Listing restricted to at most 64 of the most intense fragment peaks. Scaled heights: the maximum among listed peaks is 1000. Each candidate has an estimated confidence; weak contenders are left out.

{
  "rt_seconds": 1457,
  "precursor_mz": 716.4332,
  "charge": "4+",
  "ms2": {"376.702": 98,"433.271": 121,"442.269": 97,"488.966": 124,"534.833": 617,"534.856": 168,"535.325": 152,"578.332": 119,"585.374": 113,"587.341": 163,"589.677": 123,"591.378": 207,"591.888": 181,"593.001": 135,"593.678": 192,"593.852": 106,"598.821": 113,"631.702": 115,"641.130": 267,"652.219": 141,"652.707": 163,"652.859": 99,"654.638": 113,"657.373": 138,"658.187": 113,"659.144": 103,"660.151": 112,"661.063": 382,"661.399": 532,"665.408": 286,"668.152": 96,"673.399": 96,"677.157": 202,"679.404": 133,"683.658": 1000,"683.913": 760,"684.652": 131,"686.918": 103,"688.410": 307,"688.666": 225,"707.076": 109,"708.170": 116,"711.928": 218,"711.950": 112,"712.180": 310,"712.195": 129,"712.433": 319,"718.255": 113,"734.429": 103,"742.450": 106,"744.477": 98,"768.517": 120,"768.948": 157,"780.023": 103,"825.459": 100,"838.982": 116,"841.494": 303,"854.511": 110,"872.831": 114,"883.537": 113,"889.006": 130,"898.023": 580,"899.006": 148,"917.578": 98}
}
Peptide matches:
* LRKLEKDGKIFYTTTPVKKWKAVL: fairly confident
Formula: C136H224N34O33 | Calculated monoisotopic mass: 2861.6895 Da | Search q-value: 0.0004 | Source protein: Endoribonuclease LACTB2 (Lactb2, Q99KR3) | Organism: Mus musculus | Residues whose order the peaks leave open: L1-K6, G8-K9, F11-T14, P16-K18, K19-K21, A22-L24
Interpreted peaks:
  433.271 b7-H2O^2+
  442.269 b7^2+
  534.833 b9^2+
  534.856 y9^2+
  585.374 y10^2+
  591.378 b10^2+
  707.076 b18^3+
  711.928 parent-H2O^4+
  712.180 parent-NH3^4+
  712.433 parent-NH3^4+ iso1
  744.477 y6
  768.517 b6
  838.982 b14-NH3^2+
  841.494 y14^2+
  854.511 b21^3+
  883.537 b7
  889.006 b15-H2O^2+
  898.023 b15^2+

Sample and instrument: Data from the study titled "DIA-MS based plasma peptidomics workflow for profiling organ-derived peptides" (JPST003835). The sample comes from Mus musculus. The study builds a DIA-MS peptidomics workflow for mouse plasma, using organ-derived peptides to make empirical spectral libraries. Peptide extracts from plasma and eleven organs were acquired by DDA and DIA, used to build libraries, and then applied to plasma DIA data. Sample conditions: material: liver; extract: endogenous peptide extract. The spectra come from peptides that were not subjected to protease digestion. Spectra from timsTOF HT.